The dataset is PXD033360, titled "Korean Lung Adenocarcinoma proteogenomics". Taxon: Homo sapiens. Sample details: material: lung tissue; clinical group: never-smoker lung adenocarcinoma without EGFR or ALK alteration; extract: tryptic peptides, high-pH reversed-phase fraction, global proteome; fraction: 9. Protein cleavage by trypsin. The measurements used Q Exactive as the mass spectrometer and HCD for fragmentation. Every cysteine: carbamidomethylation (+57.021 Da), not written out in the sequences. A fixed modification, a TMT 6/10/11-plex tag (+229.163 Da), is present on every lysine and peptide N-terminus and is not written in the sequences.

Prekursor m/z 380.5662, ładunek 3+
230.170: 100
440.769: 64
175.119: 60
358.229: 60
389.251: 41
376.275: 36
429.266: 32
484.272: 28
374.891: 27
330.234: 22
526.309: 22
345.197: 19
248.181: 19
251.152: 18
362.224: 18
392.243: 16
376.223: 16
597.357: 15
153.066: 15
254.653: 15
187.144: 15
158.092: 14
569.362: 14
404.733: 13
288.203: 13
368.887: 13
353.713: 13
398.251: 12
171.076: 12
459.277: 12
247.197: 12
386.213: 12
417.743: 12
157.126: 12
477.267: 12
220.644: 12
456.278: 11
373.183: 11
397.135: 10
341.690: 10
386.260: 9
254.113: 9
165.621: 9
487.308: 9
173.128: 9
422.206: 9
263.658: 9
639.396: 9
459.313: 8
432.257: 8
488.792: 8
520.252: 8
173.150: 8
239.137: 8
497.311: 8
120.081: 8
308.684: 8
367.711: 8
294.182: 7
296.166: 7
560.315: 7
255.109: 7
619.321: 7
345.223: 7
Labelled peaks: y1 +R (175.12), y2 +I (288.20), y3 +T (389.25), y4 +H (526.31), y4++ (263.66), y5 +L (639.40), y6++ +R (398.25), b1 +D (345.20), b2++ +R (251.15), b4++ +LH (376.22), y1-NH3 (158.09), y4-H2O++ (254.65), b2-NH3 (484.27), b3-NH3 (597.36), b4-NH3++ (367.71), b5-H2O++ (417.74), precursor-NH3+++ (374.89), intact tag (230.17)
First choice: DRLHTIR
Confidence in the match: 0.99
Alternatives: none close
Modified residues: only the fixed ones
Formula: C46[13C]4H87N16[15N]O13
Calculated monoisotopic mass: 1138.6774 Da
Explained intensity: 40%
Observed mass: 1138.677 Da